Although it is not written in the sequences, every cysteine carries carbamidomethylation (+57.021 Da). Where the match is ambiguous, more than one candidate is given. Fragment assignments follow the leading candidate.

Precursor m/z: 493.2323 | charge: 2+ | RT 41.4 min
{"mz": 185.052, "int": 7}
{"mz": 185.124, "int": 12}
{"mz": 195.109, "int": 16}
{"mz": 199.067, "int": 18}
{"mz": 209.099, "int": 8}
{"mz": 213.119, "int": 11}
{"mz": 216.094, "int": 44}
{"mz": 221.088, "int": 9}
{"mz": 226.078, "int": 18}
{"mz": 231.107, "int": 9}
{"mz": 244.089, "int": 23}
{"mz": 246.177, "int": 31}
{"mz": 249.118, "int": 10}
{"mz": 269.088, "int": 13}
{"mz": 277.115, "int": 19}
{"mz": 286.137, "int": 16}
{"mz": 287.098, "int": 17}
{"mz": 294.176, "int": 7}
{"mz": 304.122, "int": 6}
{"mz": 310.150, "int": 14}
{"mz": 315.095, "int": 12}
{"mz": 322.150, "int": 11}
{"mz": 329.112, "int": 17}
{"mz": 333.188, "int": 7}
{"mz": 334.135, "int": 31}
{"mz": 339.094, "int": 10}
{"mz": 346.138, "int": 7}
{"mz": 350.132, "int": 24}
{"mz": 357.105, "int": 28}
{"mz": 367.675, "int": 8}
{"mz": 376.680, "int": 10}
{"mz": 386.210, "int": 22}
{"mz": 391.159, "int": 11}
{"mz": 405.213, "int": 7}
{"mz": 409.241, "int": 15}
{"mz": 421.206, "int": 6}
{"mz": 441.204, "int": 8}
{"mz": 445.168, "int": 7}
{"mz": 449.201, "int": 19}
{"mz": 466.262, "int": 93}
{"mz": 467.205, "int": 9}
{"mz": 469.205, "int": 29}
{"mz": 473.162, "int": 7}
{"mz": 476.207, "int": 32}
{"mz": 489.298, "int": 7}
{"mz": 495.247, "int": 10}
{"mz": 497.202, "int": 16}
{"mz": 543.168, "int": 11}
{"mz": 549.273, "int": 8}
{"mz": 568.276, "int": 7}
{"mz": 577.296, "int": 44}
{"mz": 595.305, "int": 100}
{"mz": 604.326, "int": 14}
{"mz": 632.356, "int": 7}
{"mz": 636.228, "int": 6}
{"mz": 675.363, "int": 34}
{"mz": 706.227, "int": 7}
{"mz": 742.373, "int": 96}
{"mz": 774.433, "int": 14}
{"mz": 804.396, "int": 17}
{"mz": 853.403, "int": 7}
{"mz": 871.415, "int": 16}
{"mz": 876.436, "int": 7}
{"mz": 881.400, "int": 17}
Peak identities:
* 246.177 = y2
* 409.241 = y3
* 466.262 = y4
* 595.305 = y5
* 742.373 = y6
* 871.415 = y7
* 244.089 = b2
* 391.159 = b3
* 577.296 = y5-H2O
* 853.403 = y7-H2O
* 226.078 = b2-H2O
* 216.094 = a2
* 221.088 = int(GY)
* 277.115 = int(EF)
* 334.135 = int(FEG)
* 350.132 = int(EGY)
* 449.201 = int(EGYV)
* 497.202 = int(FEGY)
Proposed peptides:
1) NEFEGYVK (0.99)
Modified residues: none
Molecular formula: C45H64N10O15
Mass error: -5.3 ppm
Backbone bonds with an ion: 6 of 7
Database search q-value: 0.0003
Species: Pseudomonas phage
Order not fixed by the main ion series: V7-K8

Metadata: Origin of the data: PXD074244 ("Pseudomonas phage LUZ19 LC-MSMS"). The sample comes from Pseudomonas phage LUZ19. Proteomic characterisation of purified virions of the lytic Pseudomonas aeruginosa phage LUZ19, done alongside cryo-electron microscopy of the virion structure and cryo-electron tomography of its attachment to host cells. A single sample was analysed to identify the virion proteins. The digestion used trypsin. Acquisition instrument: impact II.